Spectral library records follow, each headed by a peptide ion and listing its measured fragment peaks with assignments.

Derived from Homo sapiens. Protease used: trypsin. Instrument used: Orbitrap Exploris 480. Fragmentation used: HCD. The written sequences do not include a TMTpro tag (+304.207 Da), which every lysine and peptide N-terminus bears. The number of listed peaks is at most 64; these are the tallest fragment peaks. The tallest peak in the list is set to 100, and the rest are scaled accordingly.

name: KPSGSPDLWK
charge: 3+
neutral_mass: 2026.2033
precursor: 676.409
mz_values: [451.32,305.21,110.07,230.17,175.12,388.29,546.36,548.37,639.37,233.18,1290.70,637.40,120.08,962.56,501.28,659.40,737.52,323.23,750.48,232.18,790.42,447.29,376.25,658.42,136.08,418.30,794.49,213.09,564.40,665.45,450.32,577.38,1196.63,576.37,376.29,185.09,1195.62,582.40,173.13,533.33,369.26,461.30,934.47,559.79,386.14,1194.61,201.12,231.10,179.17,1190.61,355.26,1118.56,404.28,563.31,112.09,877.46,158.09,173.15,648.40,417.16,159.09,257.10,167.08,577.33]
intensity_values: [100,67,63,60,42,41,30,27,26,26,23,22,20,18,18,18,18,18,17,16,16,16,15,15,14,13,13,13,13,12,12,12,11,11,10,10,10,10,10,10,9,9,9,8,8,8,8,8,8,8,8,8,7,7,7,7,7,7,7,7,7,7,7,7]
annotation: ["y(1)","tag ion",null,null,null,null,null,null,"b(7)++",null,"y(9)","y(2)",null,"y(5)",null,null,"b(1)",null,"y(3)",null,null,null,null,null,null,null,null,null,null,null,null,null,null,null,null,null,null,null,null,"b(5)++","b(1)++","b(3)++",null,null,null,null,null,null,null,null,null,null,null,null,null,null,null,null,null,null,"W immonium",null,null,null]
Certainty: almost certain